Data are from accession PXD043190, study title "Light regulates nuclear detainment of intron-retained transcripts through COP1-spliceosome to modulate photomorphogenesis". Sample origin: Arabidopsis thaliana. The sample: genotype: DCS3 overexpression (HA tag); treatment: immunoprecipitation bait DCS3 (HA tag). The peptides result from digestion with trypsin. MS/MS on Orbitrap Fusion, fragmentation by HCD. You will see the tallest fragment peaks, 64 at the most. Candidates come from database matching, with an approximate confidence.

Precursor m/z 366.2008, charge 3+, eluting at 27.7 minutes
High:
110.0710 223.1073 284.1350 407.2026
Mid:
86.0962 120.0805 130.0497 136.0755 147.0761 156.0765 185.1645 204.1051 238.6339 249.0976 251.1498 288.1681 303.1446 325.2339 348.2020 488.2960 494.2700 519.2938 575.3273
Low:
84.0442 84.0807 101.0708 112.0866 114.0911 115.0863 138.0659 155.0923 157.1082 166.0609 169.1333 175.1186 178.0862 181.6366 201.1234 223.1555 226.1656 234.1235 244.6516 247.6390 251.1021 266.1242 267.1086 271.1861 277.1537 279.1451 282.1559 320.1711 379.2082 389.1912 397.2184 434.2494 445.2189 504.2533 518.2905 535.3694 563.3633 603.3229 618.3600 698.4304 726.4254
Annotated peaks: y1 147.0761 | y2 284.1350 | y3 397.2184 | y4 494.2700 | y4^2 247.6390 | b2 251.1021 | b3 407.2026 | b3^2 204.1051 | b4 504.2533 | b5 603.3229 | y1-NH3 130.0497 | y2-H2O 266.1242 | y2-NH3 267.1086 | b3-H2O 389.1912 | a2 223.1073 | a3 379.2082 | a5 575.3273 | LH-CO internal 223.1555 | LH internal 251.1498 | YR internal 320.1711 | PLH internal 348.2020 | Imm-Q-NH3 84.0442 | Imm-L/I 86.0962 | Imm-Q 101.0708 | Imm-H 110.0710 | Imm-R-NH3 112.0866 | Imm-Y 136.0755
Likeliest peptide: SYRPVPLHQ
Certainty: high
PTMs: none; Molecular formula: C50H77N15O13; Precursor error: -1.8 ppm; Cleavages seen: 7 of 8; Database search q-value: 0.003; Cleavage: one end was not made by the enzyme; Order not shown by the fragments: S1-Y2